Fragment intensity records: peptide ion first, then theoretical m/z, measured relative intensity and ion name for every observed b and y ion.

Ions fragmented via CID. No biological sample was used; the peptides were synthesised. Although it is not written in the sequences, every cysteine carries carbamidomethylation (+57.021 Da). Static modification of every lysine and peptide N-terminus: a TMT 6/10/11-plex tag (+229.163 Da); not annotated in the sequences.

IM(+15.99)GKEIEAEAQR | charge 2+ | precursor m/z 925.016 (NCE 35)
ion 303.178: 2 "y2"
ion 343.254: 22 "b1"
ion 374.215: 56 "y3"
ion 490.290: 5 "b2"
ion 503.257: 8 "y4"
ion 547.311: 2 "b3"
ion 574.294: 100 "y5"
ion 638.373: 8 "b7++"
ion 651.864: 6 "y9++"
ion 673.891: 5 "b8++"
ion 680.375: 22 "y10++"
ion 703.337: 20 "y6"
ion 738.413: 8 "b9++"
ion 753.893: 19 "y11++"
ion 773.931: 6 "b10++"
ion 816.421: 90 "y7"
ion 837.960: 18 "b11++"
ion 904.569: 15 "b4"
ion 945.464: 13 "y8"
ion 1033.612: 24 "b5"
ion 1146.696: 14 "b6"
ion 1275.738: 41 "b7"
ion 1302.721: 3 "y9"
ion 1346.775: 6 "b8"
ion 1359.743: 17 "y10"
ion 1475.818: 30 "b9"
ion 1506.778: 11 "y11"
ion 1546.855: 1 "b10"
ion 1674.914: 15 "b11"

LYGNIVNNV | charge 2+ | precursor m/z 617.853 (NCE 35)
ion 232.129: 12 "y2"
ion 343.254: 8 "b1"
ion 346.172: 29 "y3"
ion 445.241: 73 "y4"
ion 506.318: 6 "b2"
ion 558.325: 8 "y5"
ion 677.382: 10 "b4"
ion 729.389: 2 "y7"
ion 790.466: 86 "b5"
ion 889.534: 100 "b6"
ion 892.452: 6 "y8"
ion 1003.577: 39 "b7"
ion 1117.620: 2 "b8"

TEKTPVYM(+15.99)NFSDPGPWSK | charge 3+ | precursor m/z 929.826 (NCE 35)
ion 373.724: 2 "y4++"
ion 376.276: 9 "y1"
ion 409.263: 1 "b3++"
ion 450.761: 10 "y6++"
ion 459.787: 1 "b4++"
ion 460.260: 2 "b2"
ion 463.308: 7 "y2"
ion 508.274: 1 "y7++"
ion 557.847: 11 "b6++"
ion 625.324: 4 "y9++"
ion 639.379: 7 "b7++"
ion 649.387: 2 "y3"
ion 682.346: 1 "y10++"
ion 712.897: 7 "b8++"
ion 746.440: 10 "y4"
ion 769.918: 12 "b9++"
ion 803.461: 7 "y5"
ion 817.518: 3 "b3"
ion 843.452: 17 "b10++"
ion 886.929: 7 "y13++"
ion 900.514: 100 "y6"
ion 918.566: 4 "b4"
ion 935.456: 4 "y14++"
ion 944.482: 61 "b12++"
ion 993.008: 2 "b13++"
ion 1015.619: 6 "b5"
ion 1021.519: 5 "b14++"
ion 1102.573: 9 "y8"
ion 1114.687: 6 "b6"
ion 1163.085: 1 "b16++"
ion 1164.609: 2 "y16++"
ion 1249.641: 2 "y9"
ion 1277.751: 3 "b7"
ion 1363.684: 2 "y10"
ion 1887.956: 3 "b12"

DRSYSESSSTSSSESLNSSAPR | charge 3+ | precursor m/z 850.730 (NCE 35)
ion 251.153: 2 "b2++"
ion 272.172: 10 "y2"
ion 294.669: 4 "b3++"
ion 343.209: 9 "y3"
ion 345.197: 17 "b1"
ion 372.704: 1 "y7++"
ion 376.200: 2 "b4++"
ion 419.716: 7 "b5++"
ion 430.241: 12 "y4"
ion 480.741: 1 "y9++"
ion 484.238: 35 "b6++"
ion 501.298: 5 "b2"
ion 517.273: 35 "y5"
ion 524.257: 2 "y10++"
ion 527.754: 16 "b7++"
ion 567.773: 2 "y11++"
ion 571.270: 25 "b8++"
ion 588.330: 4 "b3"
ion 611.289: 1 "y12++"
ion 614.786: 35 "b9++"
ion 631.316: 75 "y6"
ion 665.310: 44 "b10++"
ion 705.329: 2 "y14++"
ion 708.826: 50 "b11++"
ion 744.400: 56 "y7"
ion 748.845: 3 "y15++"
ion 751.394: 8 "b4"
ion 752.342: 43 "b12++"
ion 792.361: 7 "y16++"
ion 795.858: 17 "b13++"
ion 831.432: 100 "y8"
ion 838.426: 40 "b5"
ion 860.379: 47 "b14++"
ion 903.895: 78 "b15++"
ion 960.474: 75 "y9"
ion 967.468: 17 "b6"
ion 1017.458: 59 "b17++"
ion 1025.446: 2 "y20++"
ion 1047.506: 68 "y10"
ion 1054.500: 9 "b7"
ion 1060.974: 18 "b18++"
ion 1103.496: 40 "y21++"
ion 1104.490: 32 "b19++"
ion 1134.539: 62 "y11"
ion 1140.009: 35 "b20++"
ion 1141.532: 18 "b8"
ion 1188.535: 12 "b21++"
ion 1221.571: 48 "y12"
ion 1228.564: 8 "b9"
ion 1322.618: 16 "y13"
ion 1329.612: 5 "b10"
ion 1409.650: 11 "y14"
ion 1416.644: 4 "b11"
ion 1496.682: 4 "y15"
ion 1503.676: 3 "b12"
ion 1583.714: 10 "y16"
ion 1590.708: 2 "b13"
ion 1719.751: 1 "b14"
ion 1962.852: 1 "y19"

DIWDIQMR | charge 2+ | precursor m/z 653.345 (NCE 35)
ion 306.159: 1 "y2"
ion 345.197: 15 "b1"
ion 434.218: 2 "y3"
ion 458.281: 9 "b2"
ion 547.302: 100 "y4"
ion 662.329: 4 "y5"
ion 759.387: 100 "b4"
ion 848.408: 11 "y6"
ion 872.472: 8 "b5"
ion 961.492: 13 "y7"
ion 1000.530: 11 "b6"
ion 1131.571: 5 "b7"

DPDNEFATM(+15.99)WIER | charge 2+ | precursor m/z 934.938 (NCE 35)
ion 345.197: 67 "b1"
ion 557.277: 100 "b3"
ion 800.362: 17 "b5"
ion 1069.514: 17 "y8"
ion 1312.599: 83 "y10"
ion 1524.679: 100 "y12"

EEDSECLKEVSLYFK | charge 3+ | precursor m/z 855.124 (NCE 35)
ion 359.213: 6 "b1"
ion 376.276: 19 "y1"
ion 488.255: 9 "b2"
ion 523.344: 23 "y2"
ion 603.282: 57 "b3"
ion 686.407: 35 "y3"
ion 690.314: 5 "b4"
ion 725.368: 20 "b8++"
ion 736.450: 14 "y8++"
ion 789.890: 81 "b9++"
ion 792.992: 10 "y9++"
ion 799.492: 16 "y4"
ion 819.357: 16 "b5"
ion 839.424: 36 "b10++"
ion 873.007: 22 "y10++"
ion 882.940: 34 "b11++"
ion 886.524: 45 "y5"
ion 937.529: 4 "y11++"
ion 939.482: 28 "b12++"
ion 979.388: 5 "b6"
ion 981.045: 100 "y12++"
ion 985.592: 21 "y6"
ion 1021.014: 35 "b13++"
ion 1038.558: 13 "y13++"
ion 1092.472: 7 "b7"
ion 1094.548: 16 "b14++"
ion 1103.079: 21 "y14++"
ion 1114.635: 14 "y7"
ion 1449.730: 1 "b8"
ion 1471.892: 2 "y8"
ion 1578.772: 1 "b9"

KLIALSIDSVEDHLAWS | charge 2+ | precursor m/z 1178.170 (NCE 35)
ion 587.428: 5 "b1"
ion 613.309: 2 "y5"
ion 656.934: 4 "b8++"
ion 700.512: 6 "b2"
ion 728.336: 2 "y6"
ion 749.984: 2 "b10++"
ion 813.596: 6 "b3"
ion 814.505: 7 "b11++"
ion 857.379: 2 "y7"
ion 872.019: 37 "b12++"
ion 884.633: 7 "b4"
ion 940.548: 48 "b13++"
ion 956.447: 2 "y8"
ion 997.090: 30 "b14++"
ion 997.717: 36 "b5"
ion 1032.609: 100 "b15++"
ion 1043.479: 7 "y9"
ion 1084.749: 4 "b6"
ion 1125.649: 54 "b16++"
ion 1158.506: 4 "y10"
ion 1197.833: 2 "b7"
ion 1271.590: 1 "y11"
ion 1312.860: 20 "b8"
ion 1358.622: 5 "y12"
ion 1399.892: 2 "b9"
ion 1471.706: 2 "y13"
ion 1498.961: 4 "b10"
ion 1542.743: 1 "y14"
ion 1628.004: 4 "b11"
ion 1743.030: 10 "b12"
ion 1768.912: 1 "y16"

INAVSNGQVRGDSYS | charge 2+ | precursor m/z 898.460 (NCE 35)
ion 343.254: 8 "b1"
ion 457.297: 12 "b2"
ion 528.334: 17 "b3"
ion 585.263: 2 "y11++"
ion 627.403: 21 "b4"
ion 634.797: 13 "y12++"
ion 663.378: 5 "b11++"
ion 670.315: 1 "y13++"
ion 684.295: 8 "y6"
ion 714.435: 7 "b5"
ion 720.891: 100 "b12++"
ion 727.337: 1 "y14++"
ion 764.407: 14 "b13++"
ion 783.363: 5 "y7"
ion 828.478: 9 "b6"
ion 845.939: 27 "b14++"
ion 885.499: 2 "b7"
ion 911.422: 1 "y8"
ion 968.443: 36 "y9"
ion 1013.558: 7 "b8"
ion 1082.486: 5 "y10"
ion 1112.626: 6 "b9"
ion 1169.518: 18 "y11"
ion 1268.727: 7 "b10"
ion 1339.624: 4 "y13"
ion 1453.667: 13 "y14"

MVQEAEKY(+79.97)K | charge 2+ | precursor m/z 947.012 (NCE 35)
ion 361.211: 38 "b1"
ion 376.276: 19 "y1"
ion 460.279: 44 "b2"
ion 588.338: 58 "b3"
ion 619.305: 23 "y2"
ion 637.863: 10 "b7++"
ion 653.346: 3 "y6++"
ion 717.380: 100 "b4"
ion 759.377: 40 "b8++"
ion 766.910: 38 "y8++"
ion 788.417: 47 "b5"
ion 917.460: 80 "b6"
ion 976.563: 58 "y3"
ion 1105.606: 4 "y4"
ion 1176.643: 67 "y5"
ion 1274.718: 31 "b7"
ion 1305.686: 11 "y6"
ion 1433.744: 2 "y7"
ion 1517.748: 14 "b8"
ion 1532.813: 19 "y8"